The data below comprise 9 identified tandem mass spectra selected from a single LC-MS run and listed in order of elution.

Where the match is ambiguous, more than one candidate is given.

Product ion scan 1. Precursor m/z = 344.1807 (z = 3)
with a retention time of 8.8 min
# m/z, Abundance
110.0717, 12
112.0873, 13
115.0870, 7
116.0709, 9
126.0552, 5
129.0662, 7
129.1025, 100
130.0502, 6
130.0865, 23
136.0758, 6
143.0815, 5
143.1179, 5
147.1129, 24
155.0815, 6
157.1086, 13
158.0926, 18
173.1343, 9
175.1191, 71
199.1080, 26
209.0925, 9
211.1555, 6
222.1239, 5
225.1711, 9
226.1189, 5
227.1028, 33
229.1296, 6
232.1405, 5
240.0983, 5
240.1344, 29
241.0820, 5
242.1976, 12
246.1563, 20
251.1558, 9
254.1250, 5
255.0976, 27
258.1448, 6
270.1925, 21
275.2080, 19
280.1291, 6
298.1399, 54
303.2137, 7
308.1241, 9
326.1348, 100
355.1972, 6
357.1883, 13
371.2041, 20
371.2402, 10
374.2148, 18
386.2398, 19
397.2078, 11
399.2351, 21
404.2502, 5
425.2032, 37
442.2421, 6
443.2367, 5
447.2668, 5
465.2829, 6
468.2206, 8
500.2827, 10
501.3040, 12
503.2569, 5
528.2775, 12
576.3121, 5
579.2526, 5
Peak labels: 175.12 y1 +R | 246.16 y2 +A | 374.21 y3 +Q | 503.26 y4 +E | 270.19 b2 +RL | 399.24 b3 +E | 528.28 b4 +E | 157.11 y1-H2O | 158.09 y1-NH3 | 229.13 y2-NH3 | 357.19 y3-NH3 | 242.20 a2 | 371.24 a3 | 500.28 a4 | 112.09 R-NH3 immonium
Potential peptides:
1) RLEEEQAR (prob. 99%)
Formula: C41H71N15O16

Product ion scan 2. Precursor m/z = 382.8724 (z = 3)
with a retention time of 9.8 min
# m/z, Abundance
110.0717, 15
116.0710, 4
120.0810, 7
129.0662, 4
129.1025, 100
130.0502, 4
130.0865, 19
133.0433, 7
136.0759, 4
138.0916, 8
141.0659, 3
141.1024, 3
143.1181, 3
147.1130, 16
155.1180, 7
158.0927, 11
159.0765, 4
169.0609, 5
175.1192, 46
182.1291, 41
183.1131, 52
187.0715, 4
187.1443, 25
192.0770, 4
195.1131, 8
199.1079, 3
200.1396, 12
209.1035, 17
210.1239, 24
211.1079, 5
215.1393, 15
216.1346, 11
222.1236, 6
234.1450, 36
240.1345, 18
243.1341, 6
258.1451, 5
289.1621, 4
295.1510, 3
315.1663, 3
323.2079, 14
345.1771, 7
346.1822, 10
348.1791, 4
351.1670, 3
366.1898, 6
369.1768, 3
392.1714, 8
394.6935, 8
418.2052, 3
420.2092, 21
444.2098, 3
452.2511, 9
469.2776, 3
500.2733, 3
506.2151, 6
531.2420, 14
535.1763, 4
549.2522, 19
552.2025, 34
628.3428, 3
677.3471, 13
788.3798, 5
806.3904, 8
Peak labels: 147.11 y1 +K | 234.15 y2 +S | 420.21 y4 +GE | 549.25 y5 +E | 677.35 y6 +K | 806.39 y7 +E | 129.10 y1-H2O | 130.09 y1-NH3 | 216.13 y2-H2O | 345.18 y3-H2O | 531.24 y5-H2O | 788.38 y7-H2O | 394.69 y7-H2O++ | 210.12 b2-H2O | 211.11 b2-NH3 | 323.21 b3-H2O | 452.25 b4-H2O | 200.14 a2 | 315.17 int. KEG | 444.21 int. EKEG | 500.27 int. LEKE
Potential peptides:
1) QVLEKEGESK (prob. 99%)
Formula: C48H83N13O19

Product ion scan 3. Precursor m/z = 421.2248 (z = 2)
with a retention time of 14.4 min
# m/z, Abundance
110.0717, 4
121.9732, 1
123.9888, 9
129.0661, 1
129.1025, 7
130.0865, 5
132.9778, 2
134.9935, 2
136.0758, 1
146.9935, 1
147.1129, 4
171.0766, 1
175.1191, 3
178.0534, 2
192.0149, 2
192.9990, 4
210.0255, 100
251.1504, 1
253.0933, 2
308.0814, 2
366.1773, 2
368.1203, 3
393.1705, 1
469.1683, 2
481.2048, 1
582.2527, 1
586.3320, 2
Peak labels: 147.11 y1 +K | 469.17 b4 | 582.25 b5 +I | 129.10 y1-H2O | 130.09 y1-NH3 | 110.07 H immonium
Potential peptides:
1) TDDHIIK (prob. 90%)
Formula: C36H60N10O13

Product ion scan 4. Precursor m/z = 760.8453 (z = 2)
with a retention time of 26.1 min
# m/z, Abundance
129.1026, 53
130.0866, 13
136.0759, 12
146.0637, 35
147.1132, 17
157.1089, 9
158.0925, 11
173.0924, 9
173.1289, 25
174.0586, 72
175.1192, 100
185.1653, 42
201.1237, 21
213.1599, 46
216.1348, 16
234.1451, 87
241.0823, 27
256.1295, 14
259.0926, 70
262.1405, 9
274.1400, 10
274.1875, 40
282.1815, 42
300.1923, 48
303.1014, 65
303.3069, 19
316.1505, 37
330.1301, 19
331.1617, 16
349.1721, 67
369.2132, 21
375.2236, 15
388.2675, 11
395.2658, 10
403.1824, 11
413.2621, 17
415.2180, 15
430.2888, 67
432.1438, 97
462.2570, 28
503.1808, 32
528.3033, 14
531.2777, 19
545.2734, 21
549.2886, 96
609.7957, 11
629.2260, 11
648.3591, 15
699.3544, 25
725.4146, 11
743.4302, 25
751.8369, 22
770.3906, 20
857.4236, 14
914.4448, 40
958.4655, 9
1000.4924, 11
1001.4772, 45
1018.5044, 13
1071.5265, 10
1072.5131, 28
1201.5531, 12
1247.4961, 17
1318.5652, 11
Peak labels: 175.12 y1 +R | 274.19 y2 +V | 430.29 y3 +R | 1018.50 y10 | 545.27 y11++ +A | 609.80 y12++ +E | 174.06 b1 +(ac)-M | 303.10 b2 +E | 432.14 b3 +E | 503.18 b4 +A | 1247.50 b12 | 157.11 y1-H2O | 158.09 y1-NH3 | 413.26 y3-NH3 | 699.35 y6-NH3 | 770.39 y7-NH3 | 857.42 y8-NH3 | 914.44 y9-NH3 | 1000.49 y10-H2O | 1001.48 y10-NH3 | 1071.53 y11-H2O | 1072.51 y11-NH3 | 1201.55 y12-NH3 | 629.23 b6-H2O | 146.06 a1 | 751.84 precursor-H2O++ | 241.08 int. EE-H2O | 259.09 int. EE | 330.13 int. EEA
Potential peptides:
1) (ac)-MEEASGSAGNDRVR (prob. 99%)
Formula: C58H97N21O25S

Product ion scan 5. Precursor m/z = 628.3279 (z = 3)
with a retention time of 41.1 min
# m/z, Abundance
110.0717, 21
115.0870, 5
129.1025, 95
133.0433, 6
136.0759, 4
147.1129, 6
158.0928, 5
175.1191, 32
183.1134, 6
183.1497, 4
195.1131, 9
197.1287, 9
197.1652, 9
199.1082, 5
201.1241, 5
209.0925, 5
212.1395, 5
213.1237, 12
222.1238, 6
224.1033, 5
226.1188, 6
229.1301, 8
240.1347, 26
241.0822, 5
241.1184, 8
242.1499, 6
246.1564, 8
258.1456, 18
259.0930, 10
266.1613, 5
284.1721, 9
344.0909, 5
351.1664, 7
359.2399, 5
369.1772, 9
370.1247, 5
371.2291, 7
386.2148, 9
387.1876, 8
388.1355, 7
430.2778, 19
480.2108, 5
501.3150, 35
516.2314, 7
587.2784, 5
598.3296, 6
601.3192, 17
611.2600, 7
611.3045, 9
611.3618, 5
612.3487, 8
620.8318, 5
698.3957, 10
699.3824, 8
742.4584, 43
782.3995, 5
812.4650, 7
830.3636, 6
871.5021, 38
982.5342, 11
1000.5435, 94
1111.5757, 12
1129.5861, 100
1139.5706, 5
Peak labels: 147.11 y1 +K | 284.17 y2 +H | 598.33 y5 +SLN | 699.38 y6 +T | 812.47 y7 +I | 587.28 b5 | 351.17 b6++ +N | 830.36 b7 +E | 129.10 y1-H2O | 266.16 y2-H2O | 226.12 b2-NH3 | 110.07 H immonium
Potential peptides:
1) NKESQNELQITSLNHK (prob. 90%)
Formula: C78H131N25O29

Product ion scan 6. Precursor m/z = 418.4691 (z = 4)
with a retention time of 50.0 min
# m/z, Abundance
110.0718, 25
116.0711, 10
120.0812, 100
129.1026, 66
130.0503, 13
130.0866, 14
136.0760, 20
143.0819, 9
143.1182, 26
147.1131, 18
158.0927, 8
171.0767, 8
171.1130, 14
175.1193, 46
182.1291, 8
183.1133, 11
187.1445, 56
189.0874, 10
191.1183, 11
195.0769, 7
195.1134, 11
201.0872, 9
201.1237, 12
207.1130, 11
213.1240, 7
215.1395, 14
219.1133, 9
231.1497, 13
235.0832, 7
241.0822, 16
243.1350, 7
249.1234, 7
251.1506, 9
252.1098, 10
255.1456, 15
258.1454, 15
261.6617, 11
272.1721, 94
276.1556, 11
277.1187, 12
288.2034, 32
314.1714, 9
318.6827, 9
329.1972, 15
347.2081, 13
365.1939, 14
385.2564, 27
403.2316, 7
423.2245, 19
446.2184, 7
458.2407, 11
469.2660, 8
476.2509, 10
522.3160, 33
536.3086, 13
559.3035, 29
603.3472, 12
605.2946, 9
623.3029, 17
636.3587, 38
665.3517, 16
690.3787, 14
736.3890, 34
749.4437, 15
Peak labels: 175.12 y1 +R | 272.17 y2 +P | 385.26 y3 +I | 522.32 y4 +H | 261.66 y4++ | 636.36 y5 +N | 318.68 y5++ | 749.44 y6 +L | 469.27 y8++ +ST | 347.21 b3 +KAF | 476.25 b4 +E | 605.29 b5 +E | 158.09 y1-NH3 | 255.15 y2-NH3 | 182.13 b2-H2O | 183.11 b2-NH3 | 329.20 b3-H2O | 458.24 b4-H2O | 171.08 int. ST-H2O | 187.14 int. TL-CO | 189.09 int. ST | 191.12 int. AF-CO | 215.14 int. TL | 219.11 int. AF | 249.12 int. FE-CO | 251.15 int. HI | 252.11 int. NH | 277.12 int. FE | 365.19 int. LNH | 110.07 H immonium | 120.08 F immonium
Potential peptides:
1) KAFEEESTLNHIPR (prob. 99%)
Formula: C73H115N21O24

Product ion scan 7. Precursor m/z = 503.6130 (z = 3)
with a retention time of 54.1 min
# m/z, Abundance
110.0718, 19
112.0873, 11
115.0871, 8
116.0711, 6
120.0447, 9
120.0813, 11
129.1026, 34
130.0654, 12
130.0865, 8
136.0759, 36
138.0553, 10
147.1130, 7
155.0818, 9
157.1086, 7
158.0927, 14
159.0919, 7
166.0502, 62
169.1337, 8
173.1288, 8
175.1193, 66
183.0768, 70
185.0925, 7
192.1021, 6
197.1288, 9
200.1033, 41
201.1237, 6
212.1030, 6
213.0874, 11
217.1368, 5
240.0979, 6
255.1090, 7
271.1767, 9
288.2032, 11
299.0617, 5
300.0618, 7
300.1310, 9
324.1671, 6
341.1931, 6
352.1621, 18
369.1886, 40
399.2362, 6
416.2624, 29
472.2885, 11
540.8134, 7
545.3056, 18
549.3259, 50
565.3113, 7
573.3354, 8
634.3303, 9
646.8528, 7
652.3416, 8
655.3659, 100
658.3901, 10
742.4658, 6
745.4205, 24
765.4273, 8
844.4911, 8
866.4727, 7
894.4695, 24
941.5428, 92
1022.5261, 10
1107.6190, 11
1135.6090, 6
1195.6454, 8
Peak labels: 175.12 y1 +R | 288.20 y2 +L | 416.26 y3 +Q | 545.31 y4 +E | 658.39 y5 +L | 745.42 y6 +S | 844.49 y7 +V | 941.54 y8 +P | 549.33 y9++ +R | 655.37 y11++ +PD | 200.10 b2 +AQ | 157.11 y1-H2O | 158.09 y1-NH3 | 271.18 y2-NH3 | 399.24 y3-NH3 | 540.81 y9-NH3++ | 1195.65 y10-NH3 | 646.85 y11-NH3++ | 183.08 b2-NH3 | 324.17 b6-H2O++ | 169.13 int. PV-CO | 173.13 int. SL-CO | 185.09 int. PD-CO | 197.13 int. PV | 201.12 int. SL | 213.09 int. PD | 369.19 int. PDR | 565.31 int. PDRPV | 652.34 int. PDRPVS | 112.09 R-NH3 immonium
Potential peptides:
1) AQPDRPVSLEQLR (prob. 99%)
Formula: C64H109N21O21

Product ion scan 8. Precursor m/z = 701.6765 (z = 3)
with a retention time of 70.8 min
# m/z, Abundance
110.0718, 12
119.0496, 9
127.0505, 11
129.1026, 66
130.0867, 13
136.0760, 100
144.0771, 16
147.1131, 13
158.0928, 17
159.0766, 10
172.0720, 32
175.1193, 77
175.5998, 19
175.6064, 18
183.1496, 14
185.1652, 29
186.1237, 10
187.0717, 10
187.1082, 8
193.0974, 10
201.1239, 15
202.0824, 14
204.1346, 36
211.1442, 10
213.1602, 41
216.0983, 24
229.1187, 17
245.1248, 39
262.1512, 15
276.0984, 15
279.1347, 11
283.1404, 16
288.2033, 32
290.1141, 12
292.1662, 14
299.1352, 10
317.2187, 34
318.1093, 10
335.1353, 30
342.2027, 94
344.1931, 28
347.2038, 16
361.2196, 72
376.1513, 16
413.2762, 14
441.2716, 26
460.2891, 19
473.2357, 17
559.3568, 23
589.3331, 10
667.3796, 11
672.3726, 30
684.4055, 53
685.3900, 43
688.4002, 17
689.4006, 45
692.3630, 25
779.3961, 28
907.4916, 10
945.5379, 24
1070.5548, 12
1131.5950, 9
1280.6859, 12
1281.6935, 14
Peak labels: 147.11 y1 +K | 204.13 y2 +G | 317.22 y3 +I | 692.36 y6 +PYD | 779.40 y7 +S | 907.49 y8 +K | 1070.55 y9 +Y | 1280.69 y11 +PL | 172.07 b2 +NG | 335.14 b3 +Y | 129.10 y1-H2O | 130.09 y1-NH3 | 186.12 y2-H2O | 187.11 y2-NH3 | 318.11 b3-NH3 | 144.08 a2 | 299.14 int. NSP | 376.15 int. PYD | 589.33 int. PLYKS | 136.08 Y immonium | 1281.69 y11 isotope
Potential peptides:
1) NGYTGENSPLYKSPYDIGK (prob. 99%)
Formula: C94H139N23O32

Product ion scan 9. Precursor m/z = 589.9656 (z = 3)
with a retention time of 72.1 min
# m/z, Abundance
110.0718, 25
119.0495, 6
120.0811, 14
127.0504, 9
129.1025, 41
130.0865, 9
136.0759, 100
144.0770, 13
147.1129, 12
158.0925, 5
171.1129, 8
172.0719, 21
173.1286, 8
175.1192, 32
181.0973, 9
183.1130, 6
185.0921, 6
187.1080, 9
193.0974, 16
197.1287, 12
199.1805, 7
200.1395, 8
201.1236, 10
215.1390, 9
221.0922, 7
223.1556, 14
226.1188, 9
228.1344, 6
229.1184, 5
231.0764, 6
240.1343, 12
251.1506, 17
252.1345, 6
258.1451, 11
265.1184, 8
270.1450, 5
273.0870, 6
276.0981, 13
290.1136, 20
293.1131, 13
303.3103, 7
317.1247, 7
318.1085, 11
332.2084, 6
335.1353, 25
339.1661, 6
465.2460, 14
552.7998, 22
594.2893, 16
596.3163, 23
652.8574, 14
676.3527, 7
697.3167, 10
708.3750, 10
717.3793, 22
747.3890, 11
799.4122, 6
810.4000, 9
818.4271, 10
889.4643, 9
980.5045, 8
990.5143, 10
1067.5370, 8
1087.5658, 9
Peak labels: 175.12 y1 +R | 552.80 y10++ | 596.32 y11++ +S | 652.86 y12++ +L | 717.38 y13++ +E | 172.07 b2 +NG | 335.14 b3 +Y | 158.09 y1-NH3 | 676.35 y5-NH3 | 747.39 y6-NH3 | 818.43 y7-NH3 | 889.46 y8-NH3 | 990.51 y9-NH3 | 1087.57 y10-NH3 | 708.38 y13-H2O++ | 317.12 b3-H2O | 318.11 b3-NH3 | 144.08 a2 | 185.09 int. SP | 193.10 int. GY-CO | 221.09 int. GY | 252.13 int. PTA-H2O | 265.12 int. YE-CO | 270.15 int. PTA | 293.11 int. YE | 120.08 F immonium | 136.08 Y immonium
Potential peptides:
1) NGYELSPTAAANFTRR (prob. 90%)
Formula: C76H118N24O25
Likely also present: ISGLIYEETR [z=2] - 201.12 b2 | 258.15 b3 | 697.32 y5 | 810.40 y6 | 980.50 y8 | 1067.54 y9

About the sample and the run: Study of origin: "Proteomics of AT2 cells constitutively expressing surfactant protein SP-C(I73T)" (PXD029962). Species sampled: Mus musculus. Sample details: strain: C57BL/6J; material: isolated lung alveolar type 2 cells; genotype: wild type (WT/CreERT). Proteolysis: trypsin. Fragmentation by HCD; spectra measured on Q Exactive HF.